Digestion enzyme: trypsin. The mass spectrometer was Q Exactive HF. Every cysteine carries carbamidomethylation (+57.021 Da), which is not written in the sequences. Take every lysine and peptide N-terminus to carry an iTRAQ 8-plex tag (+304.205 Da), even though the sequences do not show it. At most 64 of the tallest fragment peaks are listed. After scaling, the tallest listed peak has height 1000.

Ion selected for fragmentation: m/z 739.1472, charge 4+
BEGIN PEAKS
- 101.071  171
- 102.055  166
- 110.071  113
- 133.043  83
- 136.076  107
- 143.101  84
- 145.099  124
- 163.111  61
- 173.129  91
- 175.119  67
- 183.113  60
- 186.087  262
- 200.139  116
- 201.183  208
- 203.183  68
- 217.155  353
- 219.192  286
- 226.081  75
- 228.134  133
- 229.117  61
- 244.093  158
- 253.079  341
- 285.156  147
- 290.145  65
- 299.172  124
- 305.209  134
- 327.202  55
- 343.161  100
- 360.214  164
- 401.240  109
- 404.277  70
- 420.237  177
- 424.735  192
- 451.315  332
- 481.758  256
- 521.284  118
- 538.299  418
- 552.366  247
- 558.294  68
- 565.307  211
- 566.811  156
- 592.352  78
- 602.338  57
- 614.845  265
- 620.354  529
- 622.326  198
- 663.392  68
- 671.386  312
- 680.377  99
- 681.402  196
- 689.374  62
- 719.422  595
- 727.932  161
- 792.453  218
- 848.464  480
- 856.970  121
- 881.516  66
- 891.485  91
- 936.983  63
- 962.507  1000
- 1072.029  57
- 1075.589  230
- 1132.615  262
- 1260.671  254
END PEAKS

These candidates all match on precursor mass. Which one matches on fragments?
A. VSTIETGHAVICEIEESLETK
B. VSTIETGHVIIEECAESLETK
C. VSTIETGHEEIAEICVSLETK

B, peptide VSTIETGHVIIEECAESLETK.

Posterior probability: 0.99
Labelled peaks: 102.055 is E immonium | 110.071 is H immonium | 133.043 is C(cam) immonium | 305.209 is cleaved tag | 404.277 is b1 | 451.315 is y1 | 552.366 is y2 | 565.307 is b8^2 | 592.352 is b3 | 614.845 is b9^2 | 663.392 is y3-H2O | 671.386 is b10^2 | 681.402 is y3 | 727.932 is b11^2 | 792.453 is b12^2 | 856.970 is b13^2 | 881.516 is y5 | 936.983 is b14^2